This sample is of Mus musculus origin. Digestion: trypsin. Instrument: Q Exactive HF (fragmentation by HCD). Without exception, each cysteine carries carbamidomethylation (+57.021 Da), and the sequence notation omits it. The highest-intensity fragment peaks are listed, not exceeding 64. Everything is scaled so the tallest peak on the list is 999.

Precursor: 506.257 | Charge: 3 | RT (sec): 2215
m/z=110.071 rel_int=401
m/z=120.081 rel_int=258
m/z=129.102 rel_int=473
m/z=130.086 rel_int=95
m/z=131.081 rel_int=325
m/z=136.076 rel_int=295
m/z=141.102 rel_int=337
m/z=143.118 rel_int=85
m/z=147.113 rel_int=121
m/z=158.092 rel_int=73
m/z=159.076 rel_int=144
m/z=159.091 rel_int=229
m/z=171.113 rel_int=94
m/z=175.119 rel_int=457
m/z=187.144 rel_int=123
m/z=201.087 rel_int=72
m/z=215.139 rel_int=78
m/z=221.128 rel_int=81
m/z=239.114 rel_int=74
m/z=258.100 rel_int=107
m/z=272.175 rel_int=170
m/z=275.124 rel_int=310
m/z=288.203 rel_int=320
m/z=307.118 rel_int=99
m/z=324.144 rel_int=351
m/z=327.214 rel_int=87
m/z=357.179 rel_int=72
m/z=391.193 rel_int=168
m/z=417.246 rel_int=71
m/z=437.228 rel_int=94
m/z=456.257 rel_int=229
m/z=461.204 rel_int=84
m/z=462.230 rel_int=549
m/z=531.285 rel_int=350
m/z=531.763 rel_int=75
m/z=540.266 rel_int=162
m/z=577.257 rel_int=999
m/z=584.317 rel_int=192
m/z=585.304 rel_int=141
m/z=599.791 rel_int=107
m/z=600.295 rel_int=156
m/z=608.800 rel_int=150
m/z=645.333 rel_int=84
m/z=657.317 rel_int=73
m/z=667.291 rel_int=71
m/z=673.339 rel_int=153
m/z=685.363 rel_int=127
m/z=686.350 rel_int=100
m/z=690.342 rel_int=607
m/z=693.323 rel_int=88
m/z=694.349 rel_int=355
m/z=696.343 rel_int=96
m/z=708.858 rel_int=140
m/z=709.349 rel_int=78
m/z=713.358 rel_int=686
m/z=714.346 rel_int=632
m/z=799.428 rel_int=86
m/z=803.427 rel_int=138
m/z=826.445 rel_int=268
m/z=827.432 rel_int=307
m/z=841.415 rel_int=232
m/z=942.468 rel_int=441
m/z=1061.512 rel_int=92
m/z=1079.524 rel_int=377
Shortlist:
1. RVAEQ[+0.9840]ELLDASER, probability 70%
2. RVAEQELLDASER isolated at M+1, probability 25%
Source protein: Myosin-4 (Myh4, Q5SX39)
Taxon: Mus musculus
Precursor neutral mass: 1515.749 Da
Peaks accounted for (best match): 175.119 (y1); 391.193 (y3); 462.230 (y4); 577.257 (y5); 690.342 (y6); 803.427 (y7); 1061.512 (y9); 327.214 (b3); 456.257 (b4); 585.304 (b5); 714.346 (b6); 827.432 (b7); 158.092 (y1-NH3); 120.081 (b2-NH3^2+); 686.350 (a6); 799.428 (a7)